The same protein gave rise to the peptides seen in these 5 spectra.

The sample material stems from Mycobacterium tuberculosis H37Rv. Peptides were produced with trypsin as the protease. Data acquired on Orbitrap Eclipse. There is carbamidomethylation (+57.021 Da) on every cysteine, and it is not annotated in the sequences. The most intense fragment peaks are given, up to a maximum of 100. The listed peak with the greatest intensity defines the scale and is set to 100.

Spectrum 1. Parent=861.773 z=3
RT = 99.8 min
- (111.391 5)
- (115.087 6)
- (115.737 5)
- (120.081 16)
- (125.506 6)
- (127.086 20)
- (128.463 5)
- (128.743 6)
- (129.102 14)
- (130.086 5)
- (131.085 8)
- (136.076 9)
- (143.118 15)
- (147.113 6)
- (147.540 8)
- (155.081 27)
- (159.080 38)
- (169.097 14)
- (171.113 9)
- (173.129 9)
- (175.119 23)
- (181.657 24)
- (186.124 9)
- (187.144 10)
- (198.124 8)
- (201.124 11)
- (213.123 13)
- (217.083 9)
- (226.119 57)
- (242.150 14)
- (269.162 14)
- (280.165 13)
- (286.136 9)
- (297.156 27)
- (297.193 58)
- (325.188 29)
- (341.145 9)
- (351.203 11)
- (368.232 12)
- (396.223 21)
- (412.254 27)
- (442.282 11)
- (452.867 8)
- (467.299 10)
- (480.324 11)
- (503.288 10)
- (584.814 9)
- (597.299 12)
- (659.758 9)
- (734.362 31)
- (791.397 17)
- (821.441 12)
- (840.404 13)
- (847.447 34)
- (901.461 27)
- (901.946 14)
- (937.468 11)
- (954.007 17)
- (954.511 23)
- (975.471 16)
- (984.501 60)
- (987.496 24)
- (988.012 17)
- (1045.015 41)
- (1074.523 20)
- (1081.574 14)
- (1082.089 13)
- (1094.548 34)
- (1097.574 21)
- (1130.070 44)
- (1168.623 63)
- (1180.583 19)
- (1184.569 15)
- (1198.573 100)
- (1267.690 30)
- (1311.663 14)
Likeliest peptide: GPAVAVDTACSSSLVAIHLACQSLR [firm]
Assigned peaks: 175.119 = y1 +R | 503.288 = y4 +QSL | 734.362 = y6 +AC | 847.447 = y7 +L | 984.501 = y8 +H | 1097.574 = y9 +I | 1168.623 = y10 +A | 584.814 = y10^2 | 1267.690 = y11 +V | 821.441 = y15^2 | 901.461 = y16^2 +C | 987.496 = y18^2 +TA | 1045.015 = y19^2 +D | 1094.548 = y20^2 +V | 1130.070 = y21^2 +A | 155.081 = b2 +GP | 226.119 = b3 +A | 325.188 = b4 +V | 396.223 = b5 +A | 127.086 = a2 | 198.124 = a3 | 297.193 = a4 | 368.232 = a5 | 169.097 = PA internal | 173.129 = SL-28 internal | 201.124 = SL internal | 217.083 = DT internal | 242.150 = AVA internal
Likely also present: LGLQIPNFSYGTGVEK (2+, m/z 861.96): 147.113 = y1 | 171.113 = b2 | 412.254 = b4 | 840.404 = y8 | 1198.573 = y11 | 1311.663 = y12

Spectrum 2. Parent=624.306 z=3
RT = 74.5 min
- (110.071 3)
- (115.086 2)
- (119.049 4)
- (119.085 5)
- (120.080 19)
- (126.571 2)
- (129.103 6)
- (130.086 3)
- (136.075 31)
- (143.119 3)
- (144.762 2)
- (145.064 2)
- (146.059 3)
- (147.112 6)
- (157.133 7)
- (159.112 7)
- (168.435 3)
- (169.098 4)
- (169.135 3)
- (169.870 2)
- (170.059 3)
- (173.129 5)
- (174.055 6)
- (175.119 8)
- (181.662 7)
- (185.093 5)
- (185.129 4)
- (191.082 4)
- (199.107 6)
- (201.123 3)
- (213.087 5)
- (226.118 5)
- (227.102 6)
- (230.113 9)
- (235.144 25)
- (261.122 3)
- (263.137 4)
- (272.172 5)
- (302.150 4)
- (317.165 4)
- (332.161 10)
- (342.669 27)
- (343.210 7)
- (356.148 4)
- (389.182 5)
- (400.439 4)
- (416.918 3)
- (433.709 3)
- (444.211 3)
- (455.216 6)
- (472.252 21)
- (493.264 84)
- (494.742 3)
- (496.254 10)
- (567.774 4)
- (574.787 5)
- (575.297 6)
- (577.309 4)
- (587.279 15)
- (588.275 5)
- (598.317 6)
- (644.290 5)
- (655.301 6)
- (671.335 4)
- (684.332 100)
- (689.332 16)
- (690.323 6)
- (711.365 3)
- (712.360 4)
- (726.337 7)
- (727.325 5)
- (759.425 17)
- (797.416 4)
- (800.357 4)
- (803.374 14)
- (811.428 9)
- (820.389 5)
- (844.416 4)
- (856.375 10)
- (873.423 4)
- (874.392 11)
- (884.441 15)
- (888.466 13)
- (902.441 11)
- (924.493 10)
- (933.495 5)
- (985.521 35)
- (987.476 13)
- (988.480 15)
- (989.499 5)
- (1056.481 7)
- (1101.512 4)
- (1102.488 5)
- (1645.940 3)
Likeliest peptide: LADGSAETEISIPDEAPR [firm]
Assigned peaks: 175.119 = y1 +R | 272.172 = y2 +P | 343.210 = y3 +A | 472.252 = y4 +E | 587.279 = y5 +D | 684.332 = y6 +P | 342.669 = y6^2 | 797.416 = y7 +I | 884.441 = y8 +S | 185.129 = b2 +LA | 444.211 = b5 +DGS | 644.290 = b7 +AE | 727.325 = b8-18 | 856.375 = b9-18 | 1056.481 = b11-18 | 157.133 = a2 | 455.216 = IPDE internal

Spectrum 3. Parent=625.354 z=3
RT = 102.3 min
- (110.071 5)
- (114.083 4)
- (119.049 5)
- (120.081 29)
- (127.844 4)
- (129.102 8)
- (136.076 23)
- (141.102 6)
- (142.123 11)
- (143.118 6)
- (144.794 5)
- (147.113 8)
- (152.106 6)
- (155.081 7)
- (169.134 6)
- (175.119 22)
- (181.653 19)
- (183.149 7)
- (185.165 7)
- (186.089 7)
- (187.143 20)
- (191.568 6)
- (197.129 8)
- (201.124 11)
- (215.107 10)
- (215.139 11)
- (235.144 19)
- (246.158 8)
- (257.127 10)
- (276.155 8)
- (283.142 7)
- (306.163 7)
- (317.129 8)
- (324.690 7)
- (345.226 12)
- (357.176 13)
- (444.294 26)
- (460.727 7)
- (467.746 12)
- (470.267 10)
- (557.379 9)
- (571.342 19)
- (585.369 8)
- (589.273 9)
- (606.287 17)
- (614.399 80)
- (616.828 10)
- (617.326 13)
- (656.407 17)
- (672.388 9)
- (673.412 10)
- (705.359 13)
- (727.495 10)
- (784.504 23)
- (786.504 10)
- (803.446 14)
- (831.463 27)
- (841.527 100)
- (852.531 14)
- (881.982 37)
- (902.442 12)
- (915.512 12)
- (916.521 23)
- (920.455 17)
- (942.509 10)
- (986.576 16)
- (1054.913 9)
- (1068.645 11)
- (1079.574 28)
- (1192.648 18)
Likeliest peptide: QGASYVVTGGLGGLGLVVAR [firm]
Assigned peaks: 175.119 = y1 +R | 246.158 = y2 +A | 345.226 = y3 +V | 444.294 = y4 +V | 557.379 = y5 +L | 614.399 = y6 +G | 727.495 = y7 +L | 784.504 = y8 +G | 841.527 = y9 +G | 1068.645 = y12 +GGL | 186.089 = b2 +QG | 257.127 = b3 +A | 606.287 = b6 +SYV | 705.359 = b7 +V | 920.455 = b10 +TGG | 589.273 = b6-17 | 902.442 = b10-18 | 201.124 = VT internal | 136.076 = immonium Y

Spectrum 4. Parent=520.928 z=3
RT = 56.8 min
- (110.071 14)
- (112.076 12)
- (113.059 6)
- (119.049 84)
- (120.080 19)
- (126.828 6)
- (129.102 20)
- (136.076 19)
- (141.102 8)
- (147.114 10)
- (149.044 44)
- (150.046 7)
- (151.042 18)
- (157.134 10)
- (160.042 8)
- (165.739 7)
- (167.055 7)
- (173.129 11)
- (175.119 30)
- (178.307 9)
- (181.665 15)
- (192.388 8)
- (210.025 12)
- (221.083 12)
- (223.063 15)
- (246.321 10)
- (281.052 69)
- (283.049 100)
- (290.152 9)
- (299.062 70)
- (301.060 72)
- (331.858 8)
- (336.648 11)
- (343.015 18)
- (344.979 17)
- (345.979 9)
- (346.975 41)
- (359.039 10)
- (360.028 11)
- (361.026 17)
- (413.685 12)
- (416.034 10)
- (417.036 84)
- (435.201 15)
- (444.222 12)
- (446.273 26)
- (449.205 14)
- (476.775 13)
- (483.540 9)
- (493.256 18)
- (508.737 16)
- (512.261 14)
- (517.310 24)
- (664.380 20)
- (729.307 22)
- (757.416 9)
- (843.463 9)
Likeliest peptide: [Gln->pyro-Glu]-QTGQHHGPAFAALSR [firm]
Assigned peaks: 175.119 = y1 +R | 446.273 = y4 +ALS | 517.310 = y5 +A | 664.380 = y6 +F | 336.648 = b6^2 | 729.307 = b7 +G | 413.685 = b8^2 +P | 449.205 = b9^2 +A | 110.071 = immonium H | 120.080 = immonium F

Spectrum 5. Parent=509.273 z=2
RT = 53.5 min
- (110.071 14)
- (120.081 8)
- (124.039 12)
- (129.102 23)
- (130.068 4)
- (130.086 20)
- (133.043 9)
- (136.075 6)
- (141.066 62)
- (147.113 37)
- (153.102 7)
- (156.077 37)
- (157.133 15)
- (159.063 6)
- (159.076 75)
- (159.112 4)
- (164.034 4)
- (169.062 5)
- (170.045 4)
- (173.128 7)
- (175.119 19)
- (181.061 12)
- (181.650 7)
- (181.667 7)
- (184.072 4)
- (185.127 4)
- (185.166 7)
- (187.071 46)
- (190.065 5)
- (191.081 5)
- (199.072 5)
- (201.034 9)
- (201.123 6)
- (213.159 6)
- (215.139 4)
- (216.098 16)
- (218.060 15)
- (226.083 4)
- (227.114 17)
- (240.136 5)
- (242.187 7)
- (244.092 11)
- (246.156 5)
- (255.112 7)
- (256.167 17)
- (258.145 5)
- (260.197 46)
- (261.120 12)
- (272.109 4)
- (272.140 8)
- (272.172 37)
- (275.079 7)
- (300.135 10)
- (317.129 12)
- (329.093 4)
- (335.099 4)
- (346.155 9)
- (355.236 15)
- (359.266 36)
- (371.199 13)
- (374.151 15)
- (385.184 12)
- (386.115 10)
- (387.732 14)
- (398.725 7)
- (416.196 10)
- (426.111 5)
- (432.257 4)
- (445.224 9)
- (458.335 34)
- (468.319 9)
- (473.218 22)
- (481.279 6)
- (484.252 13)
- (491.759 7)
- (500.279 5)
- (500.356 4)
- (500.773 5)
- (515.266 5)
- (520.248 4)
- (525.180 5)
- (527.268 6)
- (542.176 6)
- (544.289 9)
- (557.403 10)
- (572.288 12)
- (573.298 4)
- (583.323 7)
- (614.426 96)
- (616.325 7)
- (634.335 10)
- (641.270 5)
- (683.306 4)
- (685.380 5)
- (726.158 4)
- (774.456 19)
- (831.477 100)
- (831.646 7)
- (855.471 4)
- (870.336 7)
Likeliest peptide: GEGCGVVVLK [firm]
Assigned peaks: 147.113 = y1 +K | 260.197 = y2 +L | 359.266 = y3 +V | 458.335 = y4 +V | 557.403 = y5 +V | 614.426 = y6 +G | 774.456 = y7 +C | 387.732 = y7^2 | 831.477 = y8 +G | 187.071 = b2 +GE | 244.092 = b3 +G | 129.102 = y1-18 | 130.086 = y1-17 | 242.187 = y2-18 | 169.062 = b2-18 | 226.083 = b3-18 | 386.115 = b4-18 | 641.270 = b7-18 | 159.076 = a2 | 216.098 = a3 | 185.166 = VL-28 internal | 190.065 = GC-28 internal | 213.159 = VL internal | 218.060 = GC internal | 256.167 = GVV internal | 275.079 = GCG internal | 317.129 = CGV internal | 355.236 = GVVV internal | 374.151 = GCGV internal | 416.196 = CGVV internal | 133.043 = immonium C(cam)

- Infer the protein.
  Phenolphthiocerol/phthiocerol polyketide synthase subunit D (ppsD, P9WQE3).